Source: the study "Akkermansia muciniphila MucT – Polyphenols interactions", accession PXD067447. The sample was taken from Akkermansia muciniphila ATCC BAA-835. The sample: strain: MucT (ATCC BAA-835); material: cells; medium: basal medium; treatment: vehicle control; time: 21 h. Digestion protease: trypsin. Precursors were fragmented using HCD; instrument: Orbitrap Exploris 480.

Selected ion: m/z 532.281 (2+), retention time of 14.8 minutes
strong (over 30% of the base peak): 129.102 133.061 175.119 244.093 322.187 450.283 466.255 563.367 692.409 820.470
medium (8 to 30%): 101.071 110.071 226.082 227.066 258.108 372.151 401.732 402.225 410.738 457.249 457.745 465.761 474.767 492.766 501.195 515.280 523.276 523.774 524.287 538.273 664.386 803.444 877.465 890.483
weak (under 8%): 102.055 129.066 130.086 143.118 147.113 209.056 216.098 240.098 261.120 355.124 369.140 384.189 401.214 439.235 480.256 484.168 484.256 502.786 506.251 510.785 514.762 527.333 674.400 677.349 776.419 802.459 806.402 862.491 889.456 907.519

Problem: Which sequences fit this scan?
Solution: DQQEIKFR
ID confidence: near certain
Not ruled out: -

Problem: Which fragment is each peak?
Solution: Q immonium (101.071), E immonium (102.055), y1 (175.119), a2 (216.098), b2-H2O (226.082), b2-NH3 (227.066), internal-QE-H2O (240.098), b2 (244.093), internal-QE (258.108), y2 (322.187), b3-NH3 (355.124), b3 (372.151), y6-H2O²⁺ (401.732), y6-NH3²⁺ (402.225), y6²⁺ (410.738), y3 (450.283), y7-H2O²⁺ (465.761), y7-NH3²⁺ (466.255), y7²⁺ (474.767), b4-NH3 (484.168), b4 (501.195), prec-H2O²⁺ (523.276), y4 (563.367), y5-H2O (674.400), y5 (692.409), y6-H2O (802.459), y6-NH3 (803.444), y6 (820.470)

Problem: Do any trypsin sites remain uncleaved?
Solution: Missed cleavages: 1; C-terminal to K6.

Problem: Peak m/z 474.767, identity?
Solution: m/z 474.767 is y7²⁺: the last 7 residues (QQEIKFR), charge 2+.

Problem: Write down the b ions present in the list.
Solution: b2, b3 and b4.

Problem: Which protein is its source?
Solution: Beta-galactosidase (Amuc_1686, B2UM60), residues 645 to 652.